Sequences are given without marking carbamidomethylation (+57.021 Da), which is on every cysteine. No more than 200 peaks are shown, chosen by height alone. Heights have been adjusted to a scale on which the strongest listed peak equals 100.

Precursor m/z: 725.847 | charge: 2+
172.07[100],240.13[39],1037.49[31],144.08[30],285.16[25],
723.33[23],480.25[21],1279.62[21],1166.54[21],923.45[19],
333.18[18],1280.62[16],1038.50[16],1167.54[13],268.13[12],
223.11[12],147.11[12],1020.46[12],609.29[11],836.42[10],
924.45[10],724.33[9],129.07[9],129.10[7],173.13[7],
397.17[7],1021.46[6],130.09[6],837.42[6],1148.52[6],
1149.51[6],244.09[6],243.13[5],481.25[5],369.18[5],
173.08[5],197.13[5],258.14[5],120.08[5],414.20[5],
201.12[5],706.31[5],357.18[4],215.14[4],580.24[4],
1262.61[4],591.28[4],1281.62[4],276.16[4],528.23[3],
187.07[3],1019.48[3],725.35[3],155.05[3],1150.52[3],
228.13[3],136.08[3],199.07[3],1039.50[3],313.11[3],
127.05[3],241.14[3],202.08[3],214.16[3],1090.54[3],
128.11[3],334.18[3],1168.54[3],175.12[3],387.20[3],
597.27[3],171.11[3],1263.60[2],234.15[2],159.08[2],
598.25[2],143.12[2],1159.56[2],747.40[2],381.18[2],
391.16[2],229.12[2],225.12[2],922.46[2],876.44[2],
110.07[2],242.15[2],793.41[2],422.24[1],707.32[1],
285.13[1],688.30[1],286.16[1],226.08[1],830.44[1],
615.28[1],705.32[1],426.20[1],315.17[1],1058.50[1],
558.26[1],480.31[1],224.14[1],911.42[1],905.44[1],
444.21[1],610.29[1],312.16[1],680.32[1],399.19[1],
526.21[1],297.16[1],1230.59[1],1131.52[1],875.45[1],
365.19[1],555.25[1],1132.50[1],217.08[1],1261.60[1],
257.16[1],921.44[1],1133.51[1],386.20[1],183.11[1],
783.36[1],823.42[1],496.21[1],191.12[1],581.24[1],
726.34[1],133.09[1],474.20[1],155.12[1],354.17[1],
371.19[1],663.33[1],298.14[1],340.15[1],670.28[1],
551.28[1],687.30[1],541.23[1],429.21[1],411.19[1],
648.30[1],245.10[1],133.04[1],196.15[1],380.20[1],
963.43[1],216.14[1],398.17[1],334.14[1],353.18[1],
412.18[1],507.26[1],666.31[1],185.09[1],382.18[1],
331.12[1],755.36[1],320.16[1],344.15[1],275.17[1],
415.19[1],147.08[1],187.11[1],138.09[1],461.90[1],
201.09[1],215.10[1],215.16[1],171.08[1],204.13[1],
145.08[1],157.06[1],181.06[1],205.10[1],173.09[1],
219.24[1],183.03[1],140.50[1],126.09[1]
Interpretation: [Carbamyl]-QLENSLNEFGEK
How sure: near certain, 99%
Mods: carbamylation on the N-terminus
Calculated mass: 1449.6736 Da
Intensity explained: 74%
Backbone bonds with an ion: 11 of 11
Source protein: Threonine--tRNA ligase 1, cytoplasmic (TARS1, P26639)
Location: 518-529
Measured neutral mass: 1449.679 Da
Marked peaks:
mz,ion
120.08,F immonium
129.10,y1-H2O
130.09,y1-NH3
144.08,a1
145.08,a1 M+1
147.11,y1
159.08,internal GE-CO
172.07,b1
173.08,b1 M+1
173.13,internal SL-CO
183.11,internal SL-H2O
187.07,internal GE
201.12,internal SL
202.08,internal NS
205.10,internal FG
215.14,internal LE-CO
225.12,internal LE-H2O
226.08,internal EN-H2O
228.13,internal LN
243.13,internal LE
244.09,internal EN
245.10,internal EN M+1
257.16,a2
258.14,y2-H2O
268.13,b2-NH3
276.16,y2
285.16,b2
286.16,b2 M+1
313.11,internal ENS-H2O
315.17,y3-H2O
331.12,internal ENS
333.18,y3
334.14,internal EFG
334.18,y3 M+1
357.18,internal LEN
386.20,a3
391.16,internal NEF
397.17,b3-NH3
398.17,b3-NH3 M+1
414.20,b3
429.21,internal NSLN
444.21,internal LENS
480.25,y4
481.25,y4 M+1
591.28,y5-H2O
597.27,b5-H2O
598.25,b5-NH3
609.29,y5
610.29,y5 M+1
615.28,b5
705.32,y6-H2O
706.31,y6-NH3
707.32,y6-NH3 M+1
723.33,y6
724.33,y6 M+1
836.42,y7
837.42,y7 M+1
905.44,y8-H2O
923.45,y8
924.45,y8 M+1
1019.48,y9-H2O
1020.46,y9-NH3
1021.46,y9-NH3 M+1
1037.49,y9
1038.50,y9 M+1
1039.50,y9 M+2
1148.52,y10-H2O
1149.51,y10-NH3
1166.54,y10
1167.54,y10 M+1
1168.54,y10 M+2
1279.62,y11
1280.62,y11 M+1
1281.62,y11 M+2

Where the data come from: Biological source: Homo sapiens. Recorded for this sample: strain: HEK293T; material: cells; method: Q Exactive, data-dependent MS/MS. The peptides result from digestion with trypsin. Ions fragmented via HCD.